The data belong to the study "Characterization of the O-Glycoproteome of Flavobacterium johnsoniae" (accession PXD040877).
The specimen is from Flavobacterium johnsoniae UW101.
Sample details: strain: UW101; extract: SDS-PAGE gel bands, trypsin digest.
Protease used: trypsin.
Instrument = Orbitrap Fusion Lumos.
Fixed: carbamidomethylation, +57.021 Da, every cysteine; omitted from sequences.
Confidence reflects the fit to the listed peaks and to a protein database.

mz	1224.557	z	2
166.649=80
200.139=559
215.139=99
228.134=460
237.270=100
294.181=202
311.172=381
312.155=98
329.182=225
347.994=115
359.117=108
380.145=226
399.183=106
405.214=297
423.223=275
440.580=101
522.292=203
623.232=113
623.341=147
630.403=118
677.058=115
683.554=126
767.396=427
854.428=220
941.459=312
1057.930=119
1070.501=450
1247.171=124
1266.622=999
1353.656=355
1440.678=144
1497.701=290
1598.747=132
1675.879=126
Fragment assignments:
mz,ion
200.14,a2
215.14,int. IT
228.13,b2
294.18,y2
311.17,b3-18
312.16,b3-17
329.18,b3
359.12,int. DEN
380.15,int. TYD
405.21,y3-18
423.22,y3
522.29,y4
623.34,y5
767.40,y7
854.43,y8
941.46,y9
1070.50,y10
1266.62,y12
1353.66,y13
1440.68,y14
1497.70,y15
1598.75,y16
Leading candidate: NITYDENTGSSPVESSGSTVEFK - 99%
Elemental formula: C103H158N26O43 | Cleavages seen: 15 of 22